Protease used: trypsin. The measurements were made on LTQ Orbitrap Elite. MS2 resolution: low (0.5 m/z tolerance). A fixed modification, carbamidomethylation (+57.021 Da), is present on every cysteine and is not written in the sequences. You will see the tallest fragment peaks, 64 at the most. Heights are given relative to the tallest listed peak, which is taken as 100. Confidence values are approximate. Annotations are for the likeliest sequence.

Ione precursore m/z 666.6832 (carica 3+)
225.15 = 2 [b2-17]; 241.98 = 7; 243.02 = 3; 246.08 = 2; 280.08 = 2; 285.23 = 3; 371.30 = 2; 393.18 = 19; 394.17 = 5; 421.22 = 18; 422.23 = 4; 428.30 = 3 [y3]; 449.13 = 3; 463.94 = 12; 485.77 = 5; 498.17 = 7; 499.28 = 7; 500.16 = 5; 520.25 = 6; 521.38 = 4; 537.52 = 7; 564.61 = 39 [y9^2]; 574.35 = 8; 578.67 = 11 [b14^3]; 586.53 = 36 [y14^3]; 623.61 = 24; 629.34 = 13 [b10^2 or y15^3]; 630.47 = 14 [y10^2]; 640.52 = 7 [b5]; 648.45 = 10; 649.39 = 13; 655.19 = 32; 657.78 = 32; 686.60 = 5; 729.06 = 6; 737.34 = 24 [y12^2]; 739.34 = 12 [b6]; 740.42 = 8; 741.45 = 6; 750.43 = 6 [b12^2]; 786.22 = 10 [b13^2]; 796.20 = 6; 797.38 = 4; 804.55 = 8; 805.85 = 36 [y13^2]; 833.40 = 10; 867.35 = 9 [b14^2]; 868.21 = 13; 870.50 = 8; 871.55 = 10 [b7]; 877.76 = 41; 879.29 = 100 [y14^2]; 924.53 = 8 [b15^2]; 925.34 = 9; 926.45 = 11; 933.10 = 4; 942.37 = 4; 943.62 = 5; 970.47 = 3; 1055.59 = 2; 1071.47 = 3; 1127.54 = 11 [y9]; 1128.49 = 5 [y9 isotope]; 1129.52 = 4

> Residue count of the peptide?
Residue count: 16.

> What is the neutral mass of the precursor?
1997.028 Da; that is (m/z − 1.00728) times 3.

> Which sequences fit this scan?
{"LQFHNVK(+4)PECLEAYNK(+4)": 0.99}

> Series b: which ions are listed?
b5, b6, b7, b12, b13, b14 and b15.

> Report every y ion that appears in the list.
y3, y9, y10, y12, y13 and y14.

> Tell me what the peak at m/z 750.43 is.
What appears at m/z 750.43 is b12^2, namely the first 12 residues (LQFHNVKPECLE), charge 2+.